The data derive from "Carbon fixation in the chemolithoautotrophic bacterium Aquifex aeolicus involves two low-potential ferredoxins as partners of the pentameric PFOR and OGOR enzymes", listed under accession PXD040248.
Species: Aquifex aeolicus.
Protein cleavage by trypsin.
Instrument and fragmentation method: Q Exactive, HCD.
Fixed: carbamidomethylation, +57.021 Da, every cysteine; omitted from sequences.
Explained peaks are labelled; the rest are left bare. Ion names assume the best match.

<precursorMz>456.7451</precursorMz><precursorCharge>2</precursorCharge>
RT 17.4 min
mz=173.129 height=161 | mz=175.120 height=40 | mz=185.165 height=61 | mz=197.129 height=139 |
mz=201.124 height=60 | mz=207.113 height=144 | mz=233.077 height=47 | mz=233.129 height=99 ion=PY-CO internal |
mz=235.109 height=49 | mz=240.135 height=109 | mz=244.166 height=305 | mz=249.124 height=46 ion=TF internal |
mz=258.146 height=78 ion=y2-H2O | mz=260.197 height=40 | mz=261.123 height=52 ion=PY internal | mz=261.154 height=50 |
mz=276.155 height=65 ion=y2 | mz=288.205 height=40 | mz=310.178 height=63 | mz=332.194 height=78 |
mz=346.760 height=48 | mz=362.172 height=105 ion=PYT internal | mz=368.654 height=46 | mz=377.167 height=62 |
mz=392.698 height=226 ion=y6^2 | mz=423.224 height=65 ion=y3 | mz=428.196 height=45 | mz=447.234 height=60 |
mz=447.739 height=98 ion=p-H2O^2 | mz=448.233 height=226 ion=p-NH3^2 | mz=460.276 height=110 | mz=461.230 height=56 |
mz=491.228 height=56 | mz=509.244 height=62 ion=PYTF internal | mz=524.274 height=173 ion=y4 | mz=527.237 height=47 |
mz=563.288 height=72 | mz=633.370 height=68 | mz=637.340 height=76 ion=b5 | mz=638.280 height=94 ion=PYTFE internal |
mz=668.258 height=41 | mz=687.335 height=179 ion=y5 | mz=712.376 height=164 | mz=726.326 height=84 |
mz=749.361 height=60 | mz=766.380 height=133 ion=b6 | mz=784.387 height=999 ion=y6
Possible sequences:
1) KPYTFEK	confident
Modifications: none
Calculated monoisotopic mass: 911.4753 Da
Mass error: +0.4 ppm
Intensity explained: 54%
Bonds covered: 6 of 6
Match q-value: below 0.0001
Measured neutral mass: 911.476 Da